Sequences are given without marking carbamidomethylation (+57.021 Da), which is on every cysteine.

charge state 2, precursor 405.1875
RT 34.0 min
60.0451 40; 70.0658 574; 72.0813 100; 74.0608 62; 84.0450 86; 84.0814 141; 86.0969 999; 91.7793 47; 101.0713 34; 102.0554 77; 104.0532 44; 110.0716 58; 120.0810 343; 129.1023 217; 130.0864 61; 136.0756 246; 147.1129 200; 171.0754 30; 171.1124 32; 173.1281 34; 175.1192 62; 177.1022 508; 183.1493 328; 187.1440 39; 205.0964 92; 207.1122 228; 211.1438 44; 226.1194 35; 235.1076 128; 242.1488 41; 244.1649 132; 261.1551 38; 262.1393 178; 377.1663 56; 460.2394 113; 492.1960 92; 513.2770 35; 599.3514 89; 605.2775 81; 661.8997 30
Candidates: {"GFIDDDK": 0.99}
Mods: none
Monoisotopic mass: 808.3603 Da
Precursor error: +0.2 ppm
Explained intensity: 51%
Bonds covered: 5 of 6
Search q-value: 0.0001
Protein's organism: Mus musculus
Precursor neutral mass: 808.360 Da
Order not fixed by the main ion series: G1-F2
Peak identities: 147.1129 y1 | 262.1393 y2 | 377.1663 y3 | 492.1960 y4 | 605.2775 y5 | 205.0964 b2 | 129.1023 y1-H2O | 130.0864 y1-NH3 | 177.1022 a2 | 84.0814 imm. K-NH3 | 86.0969 imm. L/I | 120.0810 imm. F

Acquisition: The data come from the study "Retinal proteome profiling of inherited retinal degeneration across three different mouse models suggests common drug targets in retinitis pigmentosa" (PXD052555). This one is from Mus musculus. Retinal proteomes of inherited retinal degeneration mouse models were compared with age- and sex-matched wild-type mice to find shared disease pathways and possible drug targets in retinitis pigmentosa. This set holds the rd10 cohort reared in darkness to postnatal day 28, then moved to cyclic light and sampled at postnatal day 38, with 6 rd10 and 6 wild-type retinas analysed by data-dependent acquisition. Conditions of this sample: material: retina; genotype: Pde6b rd10 homozygous; health: retinitis pigmentosa model; time: postnatal day 38; setting: dark rearing to postnatal day 28, then cyclic light rearing for 9 days; sex: male. Peptides were produced with trypsin as the protease. Fragmentation: HCD; instrument: Q Exactive.